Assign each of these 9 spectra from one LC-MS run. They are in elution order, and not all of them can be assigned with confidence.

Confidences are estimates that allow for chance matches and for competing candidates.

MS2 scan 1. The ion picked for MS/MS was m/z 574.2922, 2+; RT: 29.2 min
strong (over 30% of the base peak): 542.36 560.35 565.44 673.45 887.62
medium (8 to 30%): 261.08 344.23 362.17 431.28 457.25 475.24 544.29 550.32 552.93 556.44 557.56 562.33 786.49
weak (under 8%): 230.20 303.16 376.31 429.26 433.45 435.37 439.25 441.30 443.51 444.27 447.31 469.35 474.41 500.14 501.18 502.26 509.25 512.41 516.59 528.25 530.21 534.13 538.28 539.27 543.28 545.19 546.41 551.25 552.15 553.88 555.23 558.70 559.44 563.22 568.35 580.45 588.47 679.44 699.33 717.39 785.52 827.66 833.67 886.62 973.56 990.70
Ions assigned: b2 at 261.08 | y2 at 303.16 | b3-H2O at 344.23 | b3 at 362.17 | y3 at 431.28 | y7++ at 444.27 | a4 at 447.31 | b4-H2O at 457.25 | b4 at 475.24 | y4 at 560.35 | prec-H2O++ at 565.44 | b5 at 588.47 | y5 at 673.45 | b6-H2O at 699.33 | b6 at 717.39 | y6 at 786.49 | y7 at 887.62 | b8 at 973.56
Leading candidate: METILEQQR (confidence 99%)
Chemical formula: C47H82N14O17S
Theoretical neutral mass: 1146.5703 Da
Error: -0.4 ppm
Cleavages seen: 7 of 8

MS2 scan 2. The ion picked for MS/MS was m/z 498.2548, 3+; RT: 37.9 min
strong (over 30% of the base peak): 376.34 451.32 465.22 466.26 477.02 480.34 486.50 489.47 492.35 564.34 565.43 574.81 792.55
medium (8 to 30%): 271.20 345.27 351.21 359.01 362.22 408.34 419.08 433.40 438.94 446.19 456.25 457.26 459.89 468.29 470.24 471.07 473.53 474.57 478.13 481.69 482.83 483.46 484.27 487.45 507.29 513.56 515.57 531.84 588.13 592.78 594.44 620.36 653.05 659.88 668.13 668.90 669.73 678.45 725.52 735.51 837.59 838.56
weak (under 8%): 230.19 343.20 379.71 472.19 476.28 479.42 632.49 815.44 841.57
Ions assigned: y3-NH3 at 343.20 | b1 at 345.27 | y6++ at 351.21 | y7++ at 379.71 | y8++ at 408.34 | b7++ or y9++ at 465.22 | prec-H2O+++ at 492.35 | y4 at 507.29 | y5 at 564.34 | y11++ at 574.81 | b11++ at 659.88 | b4 at 678.45 | b5 at 735.51 | b6 at 792.55 | y8 at 815.44
Leading candidate: [+229.1629]-N[+0.9840]GYLGGHGFNAR (confidence 99%)
Chemical formula: C63[13C]4H98N19[15N]O19
Theoretical neutral mass: 1491.7422 Da
Error: +0.3 ppm
Cleavages seen: 7 of 11

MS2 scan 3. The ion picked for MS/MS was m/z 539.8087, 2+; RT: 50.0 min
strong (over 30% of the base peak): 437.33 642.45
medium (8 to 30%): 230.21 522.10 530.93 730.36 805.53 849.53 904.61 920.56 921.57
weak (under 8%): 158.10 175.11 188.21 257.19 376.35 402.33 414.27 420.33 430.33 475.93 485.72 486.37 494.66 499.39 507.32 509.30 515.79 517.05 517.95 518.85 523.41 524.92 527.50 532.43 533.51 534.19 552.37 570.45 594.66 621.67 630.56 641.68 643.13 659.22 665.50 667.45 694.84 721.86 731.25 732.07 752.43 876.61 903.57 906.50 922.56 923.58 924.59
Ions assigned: y1 at 175.11 | b2 at 414.27 | y3-NH3 at 420.33 | y3 at 437.33 | b3 at 527.50 | prec-H2O++ at 530.93 | b4 at 642.45 | y6 at 752.43 | b5 at 805.53 | a6 at 876.61 | b6 at 904.61
Leading candidate: [+229.1629]-PSIDYVR (confidence 99%)
Chemical formula: C46[13C]4H80N11[15N]O14
Theoretical neutral mass: 1077.6021 Da
Error: +0.6 ppm
Cleavages seen: 6 of 6

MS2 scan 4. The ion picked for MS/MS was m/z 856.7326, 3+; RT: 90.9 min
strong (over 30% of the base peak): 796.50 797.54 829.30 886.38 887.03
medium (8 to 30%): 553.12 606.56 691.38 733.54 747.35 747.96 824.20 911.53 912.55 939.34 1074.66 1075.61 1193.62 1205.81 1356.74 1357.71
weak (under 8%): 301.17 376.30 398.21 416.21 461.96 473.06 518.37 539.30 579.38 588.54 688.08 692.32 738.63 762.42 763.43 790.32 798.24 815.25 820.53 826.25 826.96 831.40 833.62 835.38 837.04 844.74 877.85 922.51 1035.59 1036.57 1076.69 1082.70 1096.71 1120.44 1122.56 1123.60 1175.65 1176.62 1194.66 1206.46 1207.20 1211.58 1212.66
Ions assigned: y1 at 376.30 | b2 at 416.21 | b8-H2O++ at 553.12 | y7++ at 606.56 | y8++ at 688.08 | b4 at 691.38 | b4 isotope at 692.32 | b11++ or y16+++ at 747.35 | b5 at 762.42 | b5 isotope at 763.43 | y4 at 796.50 | y4 isotope at 797.54 | b12++ at 829.30 | b13++ at 886.38 | y5 at 911.53 | y5 isotope at 912.55 | b6 at 922.51 | y13++ at 939.34 | b7 at 1035.59 | b7 isotope at 1036.57 | y6 at 1074.66 | y6 isotope at 1075.61 | b16++ at 1096.71 | b8 at 1122.56 | b8 isotope at 1123.60 | b9-H2O at 1175.65 | b9 at 1193.62 | y7 at 1211.58 | y7 isotope at 1212.66 | b10 or y8-H2O at 1356.74 | y8-NH3 at 1357.71
Leading candidate: [+229.1629]-VSC[+57.0215]DAC[+57.0215]LSAYHYDPC[+57.0215]YK[+229.1629] isolated at M+1 (confidence 99%)
Chemical formula: C106[13C]8H169N25[15N]2O34S3
Theoretical neutral mass: 2566.1696 Da
Cleavages seen: 12 of 16

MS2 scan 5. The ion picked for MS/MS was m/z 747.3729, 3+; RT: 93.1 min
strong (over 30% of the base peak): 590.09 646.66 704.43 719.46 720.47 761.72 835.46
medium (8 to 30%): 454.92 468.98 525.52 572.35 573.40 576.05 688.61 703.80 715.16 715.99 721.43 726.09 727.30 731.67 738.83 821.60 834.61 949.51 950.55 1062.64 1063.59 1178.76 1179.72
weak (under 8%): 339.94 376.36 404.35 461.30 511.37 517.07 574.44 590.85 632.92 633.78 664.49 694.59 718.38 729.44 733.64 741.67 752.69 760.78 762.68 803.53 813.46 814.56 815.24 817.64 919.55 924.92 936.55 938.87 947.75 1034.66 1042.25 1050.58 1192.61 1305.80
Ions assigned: b3++ at 339.94 | b4++ at 404.35 | b5++ at 468.98 | b6++ at 525.52 | y5 at 572.35 | b7++ at 590.09 | b8++ at 646.66 | b9++ at 703.80 | y6 at 719.46 | b10++ at 761.72 | y7 at 834.61 | b5 at 936.55 | b13++ at 947.75 | y8 at 949.51 | y8 isotope at 950.55 | y9 at 1062.64 | b7 at 1178.76
Leading candidate: [+229.1629]-RYEEELEIN[+0.9840]DFPQTAR (confidence 75%); alternatively [+229.1629]-RYEEELEINDFPQ[+0.9840]TAR (confidence 15%)

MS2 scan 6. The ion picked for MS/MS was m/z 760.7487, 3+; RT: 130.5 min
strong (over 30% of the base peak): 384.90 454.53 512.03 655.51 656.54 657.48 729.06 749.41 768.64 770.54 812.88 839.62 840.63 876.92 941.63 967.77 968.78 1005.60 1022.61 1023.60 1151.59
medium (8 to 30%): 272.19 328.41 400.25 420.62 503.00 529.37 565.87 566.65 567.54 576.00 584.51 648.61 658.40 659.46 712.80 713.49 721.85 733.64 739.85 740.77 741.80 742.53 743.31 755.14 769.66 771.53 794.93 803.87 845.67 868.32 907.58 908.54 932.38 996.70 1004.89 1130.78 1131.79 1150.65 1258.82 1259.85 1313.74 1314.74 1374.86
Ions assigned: y2 at 272.19 | b4++ at 328.41 | y3 at 400.25 | y8-H2O++ at 503.00 | y8++ at 512.03 | y4 at 529.37 | b8++ at 565.87 | y9++ at 576.00 | b3 at 584.51 | b4 at 655.51 | b4 isotope at 656.54 | y10++ at 657.48 | y5 at 658.40 | prec-H2O+++ at 755.14 | b5 at 768.64 | b5 isotope at 769.66 | y6 at 771.53 | b6 at 839.62 | b6 isotope at 840.63 | b13++ at 876.92 | y7 at 908.54 | b7 at 967.77 | b7 isotope at 968.78 | y8 at 1022.61 | y8 isotope at 1023.60 | b8 at 1130.78 | y9 at 1150.65 | b9 at 1258.82 | y10 at 1313.74
Leading candidate: [+229.1629]-LLQALAQYQNHLQ[+0.9840]EQPR (confidence 70%); alternatively [+229.1629]-LLQALAQYQN[+0.9840]HLQEQPR (confidence 25%)

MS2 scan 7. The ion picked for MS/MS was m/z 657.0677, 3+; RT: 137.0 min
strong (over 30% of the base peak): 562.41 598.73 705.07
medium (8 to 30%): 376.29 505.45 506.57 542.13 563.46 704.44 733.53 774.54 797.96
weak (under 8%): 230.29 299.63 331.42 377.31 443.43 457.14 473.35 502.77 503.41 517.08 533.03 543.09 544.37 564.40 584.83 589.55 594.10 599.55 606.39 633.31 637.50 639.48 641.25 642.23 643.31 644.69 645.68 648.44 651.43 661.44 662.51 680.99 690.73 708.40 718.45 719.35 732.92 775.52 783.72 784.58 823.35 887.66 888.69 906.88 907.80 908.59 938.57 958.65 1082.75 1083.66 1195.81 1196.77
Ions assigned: y1 at 376.29 | y1 isotope at 377.31 | y2 at 505.45 | b8++ at 506.57 | b9++ at 542.13 | y3-H2O at 544.37 | y3 at 562.41 | y3 isotope at 563.46 | b10++ at 598.73 | b4-H2O at 637.50 | b12++ at 704.44 | b13++ at 732.92 | y5 at 774.54 | y5 isotope at 775.52 | b14++ at 797.96 | y6 at 887.66 | y7 at 958.65 | b10 at 1195.81
Leading candidate: [+229.1629]-RPN[+0.9840]GVSAVALLVGEK[+229.1629] (confidence 40%)

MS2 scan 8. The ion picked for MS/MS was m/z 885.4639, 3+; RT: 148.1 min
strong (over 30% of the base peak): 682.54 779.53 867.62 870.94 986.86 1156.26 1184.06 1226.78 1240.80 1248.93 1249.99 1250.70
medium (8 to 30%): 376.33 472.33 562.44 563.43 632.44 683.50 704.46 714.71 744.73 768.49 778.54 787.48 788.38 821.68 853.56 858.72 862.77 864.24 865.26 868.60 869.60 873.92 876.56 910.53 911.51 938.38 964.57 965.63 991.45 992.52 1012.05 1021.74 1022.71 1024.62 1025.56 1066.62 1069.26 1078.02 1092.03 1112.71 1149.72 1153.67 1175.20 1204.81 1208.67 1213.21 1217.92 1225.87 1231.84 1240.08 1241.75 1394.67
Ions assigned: y4 at 472.33 | b4 at 632.44 | y6 at 682.54 | y6 isotope at 683.50 | y12++ at 714.71 | b11++ at 744.73 | b5 at 779.53 | b6 at 910.53 | b6 isotope at 911.51 | y16++ at 938.38 | b15++ at 986.86 | y9-NH3 at 1021.74 | y9-NH3 isotope at 1022.71 | b7 at 1024.62 | b7 isotope at 1025.56 | y10-NH3 at 1149.72 | b19++ at 1184.06 | b9-H2O at 1208.67 | b9 at 1226.78
Leading candidate: [+229.1629]-NSSNFMNTTNFQSLRPLPSIR isolated at M+1 (confidence 30%); alternatively [+229.1629]-NSSNFMNTTN[+0.9840]FQSLRPLPSIR (confidence 30%); alternatively [+229.1629]-NSSNFMN[+0.9840]TTNFQSLRPLPSIR (confidence 15%); alternatively [+229.1629]-NSSNFMNTTNFQ[+0.9840]SLRPLPSIR (confidence 10%)

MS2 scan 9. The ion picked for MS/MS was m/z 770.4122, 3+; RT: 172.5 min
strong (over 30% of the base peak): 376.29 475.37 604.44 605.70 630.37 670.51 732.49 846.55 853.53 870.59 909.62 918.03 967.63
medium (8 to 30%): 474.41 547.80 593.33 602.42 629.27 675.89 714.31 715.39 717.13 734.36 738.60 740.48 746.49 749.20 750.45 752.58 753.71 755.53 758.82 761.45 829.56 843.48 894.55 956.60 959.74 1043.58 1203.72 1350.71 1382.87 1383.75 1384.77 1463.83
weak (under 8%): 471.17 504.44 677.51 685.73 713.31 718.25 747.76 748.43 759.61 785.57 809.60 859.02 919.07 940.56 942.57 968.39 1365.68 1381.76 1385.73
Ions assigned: y1 at 376.29 | y2 at 475.37 | b8-H2O++ at 593.33 | b8++ at 602.42 | y3 at 604.44 | b9++ at 675.89 | y9++ at 677.51 | b4 at 714.31 | y4-NH3 at 715.39 | y4 at 732.49 | y10++ at 734.36 | y5-NH3 at 829.56 | b5 at 843.48 | y5 at 846.55 | b12++ at 853.53 | b13++ at 918.03 | y6-NH3 at 942.57 | b6 at 956.60 | y6 at 959.74 | b14++ at 967.63 | b7 at 1043.58 | b8 at 1203.72 | b9 at 1350.71 | b10 at 1463.83
Leading candidate: [+229.1629]-ENQLQ[+0.9840]LSC[+57.0215]FINQEVK[+229.1629] (confidence 55%); alternatively [+229.1629]-ENQ[+0.9840]LQLSC[+57.0215]FINQEVK[+229.1629] (confidence 35%); alternatively [+229.1629]-EN[+0.9840]QLQLSC[+57.0215]FINQEVK[+229.1629] (confidence 5%)

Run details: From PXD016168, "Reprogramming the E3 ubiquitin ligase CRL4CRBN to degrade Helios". The sample comes from Homo sapiens. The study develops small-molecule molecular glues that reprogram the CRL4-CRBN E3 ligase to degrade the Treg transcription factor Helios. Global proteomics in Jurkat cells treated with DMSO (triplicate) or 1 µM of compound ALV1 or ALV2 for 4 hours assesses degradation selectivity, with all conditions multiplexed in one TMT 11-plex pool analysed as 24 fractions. The proteins underwent trypsin digestion. Run on Orbitrap Fusion Lumos, fragmented with CID. Expect fragment mass errors of up to 0.5 m/z.